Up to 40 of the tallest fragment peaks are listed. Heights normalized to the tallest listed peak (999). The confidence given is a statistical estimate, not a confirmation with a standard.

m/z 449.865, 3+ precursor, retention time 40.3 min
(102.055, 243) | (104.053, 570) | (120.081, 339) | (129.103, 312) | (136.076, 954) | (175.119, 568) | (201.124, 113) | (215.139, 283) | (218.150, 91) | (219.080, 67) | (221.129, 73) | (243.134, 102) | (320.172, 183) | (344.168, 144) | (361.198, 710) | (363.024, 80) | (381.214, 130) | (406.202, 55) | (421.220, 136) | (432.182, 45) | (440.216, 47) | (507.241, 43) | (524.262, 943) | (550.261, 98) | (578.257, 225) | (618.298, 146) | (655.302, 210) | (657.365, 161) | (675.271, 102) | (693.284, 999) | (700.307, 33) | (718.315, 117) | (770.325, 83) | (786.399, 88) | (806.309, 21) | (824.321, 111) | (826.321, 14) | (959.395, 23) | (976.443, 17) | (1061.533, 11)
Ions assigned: {"175.12": "y1 +R", "361.20": "y2 +W", "524.26": "y3 +Y", "655.30": "y4 +M", "770.33": "y5 +D", "320.17": "b2 +RY", "578.26": "b4 +EE", "693.28": "b5 +D", "824.32": "b6 +M", "344.17": "y2-17", "675.27": "b5-18", "806.31": "b6-18", "421.22": "a3", "550.26": "a4", "102.06": "immonium E", "104.05": "immonium M", "136.08": "immonium Y"}
ID: RYEEDMYWR
Probability: 0.99
Other possibilities: none
Formula: C60H82N16O18S; Monoisotopic mass: 1346.5714 Da; Matched intensity: 73%; Backbone bonds with an ion: 6 of 8; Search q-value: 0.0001; From protein: Zinc finger RNA-binding protein (Zfr, O88532); Measured neutral mass: 1346.573 Da; Order not fixed by the main ion series: R1-Y2

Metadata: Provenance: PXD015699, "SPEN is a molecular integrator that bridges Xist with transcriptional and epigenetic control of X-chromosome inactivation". The sample analysed here came from Mus musculus. Sample details: material: nuclear extract; extract: GFP-trap immunoprecipitate. The sample was digested using trypsin. Spectra were acquired by HCD fragmentation; the instrument was Q Exactive HF-X.